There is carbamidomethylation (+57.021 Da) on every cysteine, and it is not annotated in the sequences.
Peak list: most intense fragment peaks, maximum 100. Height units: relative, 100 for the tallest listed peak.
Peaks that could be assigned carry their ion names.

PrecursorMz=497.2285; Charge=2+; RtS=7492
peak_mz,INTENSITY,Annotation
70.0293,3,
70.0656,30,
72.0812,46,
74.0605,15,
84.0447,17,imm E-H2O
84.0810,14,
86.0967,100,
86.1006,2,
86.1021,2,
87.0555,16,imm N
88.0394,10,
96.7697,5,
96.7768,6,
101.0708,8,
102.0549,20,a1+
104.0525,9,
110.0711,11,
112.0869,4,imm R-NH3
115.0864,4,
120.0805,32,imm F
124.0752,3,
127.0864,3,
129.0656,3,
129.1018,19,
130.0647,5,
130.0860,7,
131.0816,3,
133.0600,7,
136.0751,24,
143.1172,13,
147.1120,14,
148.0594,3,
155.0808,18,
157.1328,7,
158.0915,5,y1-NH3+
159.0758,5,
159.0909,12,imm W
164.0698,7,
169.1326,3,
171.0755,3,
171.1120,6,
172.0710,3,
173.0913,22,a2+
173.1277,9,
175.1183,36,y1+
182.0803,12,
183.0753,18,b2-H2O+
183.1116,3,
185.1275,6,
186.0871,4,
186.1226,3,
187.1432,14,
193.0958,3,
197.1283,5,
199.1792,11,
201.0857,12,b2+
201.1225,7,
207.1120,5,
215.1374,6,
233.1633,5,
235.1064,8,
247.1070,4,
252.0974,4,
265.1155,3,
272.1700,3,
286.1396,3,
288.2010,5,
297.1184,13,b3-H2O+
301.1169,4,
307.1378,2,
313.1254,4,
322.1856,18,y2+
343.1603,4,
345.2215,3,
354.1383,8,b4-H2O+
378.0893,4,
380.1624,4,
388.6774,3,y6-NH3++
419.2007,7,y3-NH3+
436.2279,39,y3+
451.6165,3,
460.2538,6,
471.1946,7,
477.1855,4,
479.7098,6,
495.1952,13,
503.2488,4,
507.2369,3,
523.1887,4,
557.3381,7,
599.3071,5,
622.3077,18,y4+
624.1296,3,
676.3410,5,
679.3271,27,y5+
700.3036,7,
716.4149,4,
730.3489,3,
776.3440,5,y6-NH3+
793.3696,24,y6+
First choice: EANGWNFR [99%]
Monoisotopic mass: 992.4464 Da | Precursor mass error: -4.0 ppm | Intensity explained: 35% | Cleavages seen: 6 of 7 | Order not shown by the fragments: E1-A2

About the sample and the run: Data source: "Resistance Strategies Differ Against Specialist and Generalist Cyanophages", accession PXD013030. Sample conditions: organism: Synechococcus; treatment: cyanophage infection. Digestion was done with trypsin. The instrument was Q Exactive, and the fragmentation method was HCD.